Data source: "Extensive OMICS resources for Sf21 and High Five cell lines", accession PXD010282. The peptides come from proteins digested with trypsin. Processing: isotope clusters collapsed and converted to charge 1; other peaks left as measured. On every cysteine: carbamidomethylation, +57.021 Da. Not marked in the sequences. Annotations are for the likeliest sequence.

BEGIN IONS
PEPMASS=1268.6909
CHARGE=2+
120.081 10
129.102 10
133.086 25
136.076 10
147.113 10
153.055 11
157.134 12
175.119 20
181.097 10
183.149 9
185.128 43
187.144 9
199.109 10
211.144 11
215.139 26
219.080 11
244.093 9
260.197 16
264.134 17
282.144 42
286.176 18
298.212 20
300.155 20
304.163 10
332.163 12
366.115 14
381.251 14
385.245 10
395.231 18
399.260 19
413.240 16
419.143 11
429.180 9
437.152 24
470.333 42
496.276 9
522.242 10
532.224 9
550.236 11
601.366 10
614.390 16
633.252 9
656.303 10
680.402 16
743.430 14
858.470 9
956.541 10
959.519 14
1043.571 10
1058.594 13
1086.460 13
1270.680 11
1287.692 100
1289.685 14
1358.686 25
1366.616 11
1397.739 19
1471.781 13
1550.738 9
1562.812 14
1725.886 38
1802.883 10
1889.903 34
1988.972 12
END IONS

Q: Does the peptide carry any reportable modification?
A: No, none to report.

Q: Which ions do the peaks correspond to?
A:
  147.113 y_1
  260.197 y_2
  470.333 y_4
  614.390 y_6
  743.430 y_7
  956.541 y_9
  1043.571 y_10
  1287.692 y_12
  1562.812 y_14
  1725.886 y_15
  185.128 b_2
  298.212 b_3
  399.260 b_4
  129.102 y_1-18
  1397.739 y_13-18
  381.251 b_4-18
  680.402 b_7-18
  157.134 a_2
  181.097 TP-18 internal
  183.149 PI-28 internal
  187.144 LT-28 internal
  199.109 TP internal
  211.144 PI internal
  215.139 LT internal
  282.144 TPT-18 internal
  286.176 ALT internal
  300.155 TPT internal
  332.163 PFS internal
  413.240 LTPT internal
  120.081 Imm-F
  136.076 Imm-Y

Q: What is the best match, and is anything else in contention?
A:
* LALTPTTIYFQPFSNVEGSPILK (confidence 0.99)

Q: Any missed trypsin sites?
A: There are none.

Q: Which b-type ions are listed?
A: b2, b3 and b4.